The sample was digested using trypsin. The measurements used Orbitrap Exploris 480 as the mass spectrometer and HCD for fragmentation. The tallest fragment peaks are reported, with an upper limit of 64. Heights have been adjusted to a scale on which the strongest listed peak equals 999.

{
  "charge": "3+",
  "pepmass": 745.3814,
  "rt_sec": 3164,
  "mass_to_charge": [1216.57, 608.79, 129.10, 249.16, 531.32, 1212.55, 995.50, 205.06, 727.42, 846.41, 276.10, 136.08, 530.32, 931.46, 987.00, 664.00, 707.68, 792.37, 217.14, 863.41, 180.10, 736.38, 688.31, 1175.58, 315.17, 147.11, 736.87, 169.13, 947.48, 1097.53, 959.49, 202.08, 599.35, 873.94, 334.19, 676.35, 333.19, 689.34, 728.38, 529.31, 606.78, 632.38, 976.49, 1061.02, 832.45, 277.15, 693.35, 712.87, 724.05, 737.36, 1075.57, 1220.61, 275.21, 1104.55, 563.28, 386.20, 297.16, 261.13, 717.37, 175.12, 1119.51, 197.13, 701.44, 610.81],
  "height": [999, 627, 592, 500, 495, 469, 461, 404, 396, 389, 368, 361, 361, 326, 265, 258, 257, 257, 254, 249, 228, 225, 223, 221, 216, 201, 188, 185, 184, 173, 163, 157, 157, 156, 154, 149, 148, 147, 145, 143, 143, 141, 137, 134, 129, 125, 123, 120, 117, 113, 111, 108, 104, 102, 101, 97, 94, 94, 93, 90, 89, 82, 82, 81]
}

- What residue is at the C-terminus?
  Arginine, written R.

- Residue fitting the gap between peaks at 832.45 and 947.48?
  Spacing 115.03 -> aspartate (D), residue mass 115.03.

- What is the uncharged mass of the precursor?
  That works out to 2233.122 Da: (m/z − 1.00728) × 3.

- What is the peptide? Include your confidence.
  IMKDGQNQMLKDGVLSETAR
Confidence: very high

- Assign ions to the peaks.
  175.12 y1 | 217.14 a2 | 563.28 y5 | 664.00 y18+++ | 707.68 y19+++ | 832.45 y8 | 873.94 y16++ | 931.46 y17++ | 947.48 y9 | 987.00 y18-NH3++ | 995.50 y18++ | 1061.02 y19++ | 1075.57 y10
Likely also present: NSIAQIAPHYTM(+15.99)K/2 at m/z 745.38, with 147.11 y1 | 202.08 b2 | 315.17 b3 | 386.20 b4 | 792.37 y6 | 863.41 y7 | 976.49 y8 | 1104.55 y9 | 1175.58 y10